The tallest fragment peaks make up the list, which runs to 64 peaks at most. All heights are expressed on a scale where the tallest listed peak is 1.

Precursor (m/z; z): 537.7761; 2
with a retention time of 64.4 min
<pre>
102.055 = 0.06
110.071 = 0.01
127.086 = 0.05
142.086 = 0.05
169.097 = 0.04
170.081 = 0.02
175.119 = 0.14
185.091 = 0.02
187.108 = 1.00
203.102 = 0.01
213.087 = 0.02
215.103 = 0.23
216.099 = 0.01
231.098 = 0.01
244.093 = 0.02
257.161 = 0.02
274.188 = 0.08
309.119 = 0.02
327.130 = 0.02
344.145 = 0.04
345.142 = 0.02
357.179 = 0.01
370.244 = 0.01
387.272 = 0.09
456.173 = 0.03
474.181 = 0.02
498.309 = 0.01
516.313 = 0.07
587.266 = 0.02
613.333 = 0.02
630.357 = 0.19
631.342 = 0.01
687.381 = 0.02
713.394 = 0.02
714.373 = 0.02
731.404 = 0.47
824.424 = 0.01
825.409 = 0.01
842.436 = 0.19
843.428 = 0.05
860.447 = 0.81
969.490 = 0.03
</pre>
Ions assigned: 187.108 [a2] | 860.447 [y7] | 731.404 [y6] | 215.103 [b2] | 630.357 [y5] | 842.436 [y7-H2O] | 175.119 [y1] | 387.272 [y3] | 274.188 [y2] | 516.313 [y4] | 102.055 [imm. E] | 843.428 [y7-NH3] | 344.145 [b3] | 713.394 [y6-H2O] | 244.093 [int NE] | 613.333 [y5-NH3] | 213.087 [int ET-H2O] | 257.161 [y2-NH3] | 714.373 [y6-NH3] | 345.142 [int ETN] | 474.181 [int ETNE] | 327.130 [int ETN-H2O] | 203.102 [int ET-CO] | 231.098 [int ET] | 370.244 [y3-NH3] | 216.099 [int TN] | 357.179 [int NEL]
Peptide call: DVETNELVR
Estimated probability: 99%
Competing matches: n/a
Elemental formula: C44H75N13O18
Calculated monoisotopic mass: 1073.5353 Da
Explained intensity: 91%
Bond coverage: 7 of 8
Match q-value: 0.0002
Measured neutral mass: 1073.538 Da
Order not shown by the fragments: D1-V2

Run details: Organism of origin: Saccharomyces cerevisiae. Sample details: material: mitochondria. The protein sample was treated with trypsin for digestion. Acquisition was done on Orbitrap Exploris 480.